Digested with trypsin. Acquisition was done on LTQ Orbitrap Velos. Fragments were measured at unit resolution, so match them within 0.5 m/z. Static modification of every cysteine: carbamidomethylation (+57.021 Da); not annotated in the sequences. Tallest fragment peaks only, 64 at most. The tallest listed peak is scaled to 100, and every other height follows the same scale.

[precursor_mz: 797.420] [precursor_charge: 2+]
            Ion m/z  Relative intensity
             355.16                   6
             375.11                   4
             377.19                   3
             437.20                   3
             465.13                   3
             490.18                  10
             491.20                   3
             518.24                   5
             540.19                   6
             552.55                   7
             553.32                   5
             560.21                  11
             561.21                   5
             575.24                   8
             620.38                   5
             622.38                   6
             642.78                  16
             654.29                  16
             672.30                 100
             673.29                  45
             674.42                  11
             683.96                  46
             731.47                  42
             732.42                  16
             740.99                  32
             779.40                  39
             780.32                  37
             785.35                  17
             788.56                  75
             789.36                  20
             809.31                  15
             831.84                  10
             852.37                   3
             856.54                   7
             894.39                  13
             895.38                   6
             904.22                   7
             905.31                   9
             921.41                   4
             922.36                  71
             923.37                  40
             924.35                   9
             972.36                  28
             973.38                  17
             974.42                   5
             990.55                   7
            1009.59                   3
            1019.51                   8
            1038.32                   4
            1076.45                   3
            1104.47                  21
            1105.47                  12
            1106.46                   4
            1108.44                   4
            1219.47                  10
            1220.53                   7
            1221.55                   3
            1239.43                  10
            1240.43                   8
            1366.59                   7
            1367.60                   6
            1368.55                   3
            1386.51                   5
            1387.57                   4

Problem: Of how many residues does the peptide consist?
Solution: A total of 13 residues.

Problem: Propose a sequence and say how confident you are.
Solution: INFDK[Label:2H(4)]YHPGYFGK[Label:2H(4)]
P(correct): 99%

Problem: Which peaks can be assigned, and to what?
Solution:
* 355.16 = y3
* 375.11 = b3
* 490.18 = b4
* 491.20 = b4 isotope
* 518.24 = y4
* 575.24 = y5
* 622.38 = b5
* 654.29 = y6-H2O
* 672.30 = y6
* 673.29 = y6 isotope
* 683.96 = y11(2+)
* 740.99 = y12(2+)
* 785.35 = b6
* 788.56 = prec-H2O(2+)
* 809.31 = y7
* 894.39 = a7
* 905.31 = b7-NH3
* 922.36 = b7
* 923.37 = b7 isotope
* 972.36 = y8
* 973.38 = y8 isotope
* 1019.51 = b8
* 1076.45 = b9
* 1104.47 = y9
* 1105.47 = y9 isotope
* 1219.47 = y10
* 1220.53 = y10 isotope
* 1239.43 = b10
* 1240.43 = b10 isotope
* 1366.59 = y11
* 1367.60 = y11 isotope
* 1386.51 = b11
* 1387.57 = b11 isotope

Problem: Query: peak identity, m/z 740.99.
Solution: The peak at m/z 740.99 is y12(2+): the last 12 residues (NFDKYHPGYFGK), charge 2+.